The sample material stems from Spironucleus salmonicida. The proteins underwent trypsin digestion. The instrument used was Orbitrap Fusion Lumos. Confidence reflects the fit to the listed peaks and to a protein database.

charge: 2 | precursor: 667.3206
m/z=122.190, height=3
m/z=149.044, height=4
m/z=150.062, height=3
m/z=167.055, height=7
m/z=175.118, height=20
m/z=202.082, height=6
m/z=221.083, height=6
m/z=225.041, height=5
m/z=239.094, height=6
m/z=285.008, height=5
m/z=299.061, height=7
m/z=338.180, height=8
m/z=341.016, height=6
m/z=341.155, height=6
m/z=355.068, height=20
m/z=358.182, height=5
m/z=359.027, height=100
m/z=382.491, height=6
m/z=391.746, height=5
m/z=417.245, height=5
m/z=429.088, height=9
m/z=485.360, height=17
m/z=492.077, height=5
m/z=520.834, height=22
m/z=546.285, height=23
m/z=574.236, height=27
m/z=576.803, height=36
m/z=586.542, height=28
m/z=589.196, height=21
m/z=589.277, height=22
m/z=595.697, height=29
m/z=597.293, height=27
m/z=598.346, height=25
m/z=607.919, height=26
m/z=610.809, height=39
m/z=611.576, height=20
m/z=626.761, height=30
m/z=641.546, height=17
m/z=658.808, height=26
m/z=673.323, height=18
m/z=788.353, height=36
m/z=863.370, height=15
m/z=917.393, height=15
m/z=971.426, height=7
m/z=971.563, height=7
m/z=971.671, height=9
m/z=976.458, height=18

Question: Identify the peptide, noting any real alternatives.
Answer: SNRLSDDEIER
Reliability: very high
Other candidates: nothing close

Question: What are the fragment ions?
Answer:
y1 +R 175.118
y3 +IE 417.245
y4 +E 546.285
y7 +SDD 863.370
y8 +L 976.458
b2 +SN 202.082
b3 +R 358.182
b6 +LSD 673.323
b7 +D 788.353
b8 +E 917.393
b3-NH3 341.155
parent-NH3++ 658.808

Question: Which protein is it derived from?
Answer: Cytosolic HSP70 (SS50377_14414, V6LYF2), residues 513 to 523; the same sequence is also encoded elsewhere (other genes: 3).

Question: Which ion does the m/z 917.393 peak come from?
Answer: m/z: 917.393 | Ion: b8 | Description: the first 8 residues (SNRLSDDE), charge 1+

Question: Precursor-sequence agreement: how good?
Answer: Against the calculated m/z of 667.3208, the error is -0.2 ppm.

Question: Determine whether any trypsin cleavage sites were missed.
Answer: 1 skipped, after R3.